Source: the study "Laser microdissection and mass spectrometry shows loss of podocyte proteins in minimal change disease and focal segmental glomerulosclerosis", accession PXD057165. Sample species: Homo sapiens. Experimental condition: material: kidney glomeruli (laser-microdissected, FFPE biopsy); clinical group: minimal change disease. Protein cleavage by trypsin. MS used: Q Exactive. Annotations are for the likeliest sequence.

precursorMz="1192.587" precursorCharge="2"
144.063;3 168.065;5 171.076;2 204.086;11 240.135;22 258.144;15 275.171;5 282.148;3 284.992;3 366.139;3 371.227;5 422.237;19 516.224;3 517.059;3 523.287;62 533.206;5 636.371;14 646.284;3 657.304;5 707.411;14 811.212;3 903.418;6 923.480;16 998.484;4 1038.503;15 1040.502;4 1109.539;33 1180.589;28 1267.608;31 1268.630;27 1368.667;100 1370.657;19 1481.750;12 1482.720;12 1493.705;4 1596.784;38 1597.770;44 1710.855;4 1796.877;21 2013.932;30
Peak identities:
y2 +QK: 275.171
y3 +F: 422.237
y4 +T: 523.287
y5 +I: 636.371
y6 +A: 707.411
y8 +SE: 923.480
y9 +D: 1038.503
y10 +A: 1109.539
y11 +A: 1180.589
y12 +S: 1267.608
y13 +T: 1368.667
y14 +I: 1481.750
y15 +D: 1596.784
y17 +SI: 1796.877
y19 +GC(cam): 2013.932
b3 +GSL: 258.144
b4 +L: 371.227
b9: 903.418
b3-18: 240.135
b7-18: 657.304
b10-18: 998.484
Hits:
1. GSLLGC(cam)SIDITSAADSEAITFQK - 99%
Elemental formula: C101H166N26O38S; Calculated monoisotopic mass: 2383.1577 Da; Backbone bonds with an ion: 16 of 22; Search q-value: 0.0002; From protein: Calpain-2 catalytic subunit (CAPN2, P17655); Protein positions: 235-257; Taxon: Homo sapiens; Observed mass: 2383.159 Da; Stretches of unproven order: G1-L3, G5-C6, S7-I8, S16-E17, Q22-K23